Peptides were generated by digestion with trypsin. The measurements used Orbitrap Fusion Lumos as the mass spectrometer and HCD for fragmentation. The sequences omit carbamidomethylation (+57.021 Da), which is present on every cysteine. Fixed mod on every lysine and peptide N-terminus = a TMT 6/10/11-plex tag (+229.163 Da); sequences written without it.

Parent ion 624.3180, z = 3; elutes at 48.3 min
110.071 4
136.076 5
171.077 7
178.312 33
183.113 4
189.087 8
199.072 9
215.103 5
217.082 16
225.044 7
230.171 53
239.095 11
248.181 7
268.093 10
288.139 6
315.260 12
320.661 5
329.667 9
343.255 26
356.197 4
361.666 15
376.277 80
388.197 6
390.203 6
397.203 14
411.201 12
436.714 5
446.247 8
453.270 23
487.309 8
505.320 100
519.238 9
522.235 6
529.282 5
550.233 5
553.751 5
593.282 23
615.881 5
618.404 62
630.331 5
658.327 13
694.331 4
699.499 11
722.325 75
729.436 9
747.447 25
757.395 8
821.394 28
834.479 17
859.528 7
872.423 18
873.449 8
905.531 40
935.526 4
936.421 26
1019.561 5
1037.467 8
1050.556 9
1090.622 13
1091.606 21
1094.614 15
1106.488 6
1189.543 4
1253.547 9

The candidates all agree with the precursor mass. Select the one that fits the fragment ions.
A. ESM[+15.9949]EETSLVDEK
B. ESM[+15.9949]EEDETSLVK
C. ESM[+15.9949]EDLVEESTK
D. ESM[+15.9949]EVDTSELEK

Candidate D: ESM[+15.9949]EVDTSELEK. Matching b and y ions: 5 for A, 4 for B, 4 for C and 14 for D.

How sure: confident, 99%
Fragment ions: int(TS-H2O) at 171.077; int(TS) at 189.087; int(DT-H2O) at 199.072; int(VD) at 215.103; int(DT) at 217.082; whole tag at 230.171; y1 at 376.277; b2 at 446.247; y2-H2O at 487.309; y2 at 505.320; b3-CH4SO at 529.282; b3 at 593.282; y3 at 618.404; b4-CH4SO at 658.327; a4 at 694.331; b4 at 722.325; y4-H2O at 729.436; y4 at 747.447; b5-CH4SO at 757.395; b5 at 821.394; y5 at 834.479; b6-CH4SO at 872.423; y6 at 935.526; b6 at 936.421; b7 at 1037.467; y7 at 1050.556; b8-H2O at 1106.488; b9-CH4SO at 1189.543; b9 at 1253.547